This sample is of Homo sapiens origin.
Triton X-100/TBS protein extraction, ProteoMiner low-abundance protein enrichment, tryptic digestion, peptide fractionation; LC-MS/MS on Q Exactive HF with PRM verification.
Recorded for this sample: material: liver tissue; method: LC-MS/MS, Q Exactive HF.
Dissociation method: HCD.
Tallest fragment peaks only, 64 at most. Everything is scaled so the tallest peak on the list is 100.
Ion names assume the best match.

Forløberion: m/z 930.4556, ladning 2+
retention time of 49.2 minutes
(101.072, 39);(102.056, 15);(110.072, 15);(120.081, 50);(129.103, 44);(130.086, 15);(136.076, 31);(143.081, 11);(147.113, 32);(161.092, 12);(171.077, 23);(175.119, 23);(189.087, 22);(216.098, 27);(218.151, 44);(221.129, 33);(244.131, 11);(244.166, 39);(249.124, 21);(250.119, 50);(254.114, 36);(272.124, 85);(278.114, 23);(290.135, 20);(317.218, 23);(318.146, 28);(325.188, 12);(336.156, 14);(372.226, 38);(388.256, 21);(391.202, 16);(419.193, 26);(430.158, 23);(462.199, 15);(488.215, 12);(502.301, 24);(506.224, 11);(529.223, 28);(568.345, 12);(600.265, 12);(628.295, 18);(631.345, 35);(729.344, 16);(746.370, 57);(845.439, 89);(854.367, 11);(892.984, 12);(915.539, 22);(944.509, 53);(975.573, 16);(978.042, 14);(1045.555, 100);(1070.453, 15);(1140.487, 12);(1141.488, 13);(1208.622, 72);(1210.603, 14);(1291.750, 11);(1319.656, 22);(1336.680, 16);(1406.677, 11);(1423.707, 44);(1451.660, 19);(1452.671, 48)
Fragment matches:
ion	m/z
y1 +K	147.113
y2 +A	218.151
y3 +V	317.218
y4 +A	388.256
y5 +N	502.301
y6 +E	631.345
y7 +D	746.370
y8 +V	845.439
y9 +V	944.509
y10 +T	1045.555
y11 +Y	1208.622
y12 +Q	1336.680
y13 +S	1423.707
b2 +TS	189.087
b3 +T	290.135
y1-H2O	129.103
y1-NH3	130.086
y7-NH3	729.344
y12-NH3	1319.656
y13-NH3	1406.677
b2-H2O	171.077
b3-H2O	272.124
b4-H2O	419.193
b5-H2O	506.224
a2	161.092
internal SQ	216.098
internal TF-CO	221.129
internal TF	249.124
internal STF-H2O	318.146
internal STF	336.156
internal DENA	430.158
Imm-Q	101.072
Imm-E	102.056
Imm-F	120.081
Imm-Y	136.076
Match: TSTFSQYTVVDENAVAK
Probability correct: 99%
Formula: C81H126N20O30
Monoisotopic mass: 1858.8949 Da
Explained intensity: 67%
Source protein: All-trans-retinol dehydrogenase [NAD(+)] ADH1B (ADH1B, P00325)
Species: Homo sapiens
Measured neutral mass: 1858.897 Da